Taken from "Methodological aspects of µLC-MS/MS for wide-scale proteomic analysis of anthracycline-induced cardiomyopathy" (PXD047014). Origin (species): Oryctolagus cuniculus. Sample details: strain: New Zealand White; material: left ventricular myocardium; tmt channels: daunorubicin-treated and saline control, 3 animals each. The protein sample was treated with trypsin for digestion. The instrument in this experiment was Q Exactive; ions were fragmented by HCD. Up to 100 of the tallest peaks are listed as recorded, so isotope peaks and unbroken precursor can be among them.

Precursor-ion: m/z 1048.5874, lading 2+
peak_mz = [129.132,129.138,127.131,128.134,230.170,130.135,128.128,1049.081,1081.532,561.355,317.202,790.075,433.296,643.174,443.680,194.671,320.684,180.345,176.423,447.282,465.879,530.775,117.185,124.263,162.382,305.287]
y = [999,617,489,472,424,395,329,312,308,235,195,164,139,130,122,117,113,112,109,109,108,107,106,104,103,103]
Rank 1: [TMT6plex]-SYTGSQLDILIDQGK[TMT6plex] 90%
Matched intensity: 71%
Measured neutral mass: 2095.160 Da
Residues the ladder does not order: Y2-D8, I9-D12, G14-K15
Labelled peaks:
- reporter ion, 129.132
- reporter ion, 129.138
- reporter ion, 127.131
- reporter ion, 128.134
- intact tag, 230.170
- reporter ion, 130.135
- reporter ion, 128.128
- b8, 1081.532
- y3, 561.355
- b1, 317.202
- y2, 433.296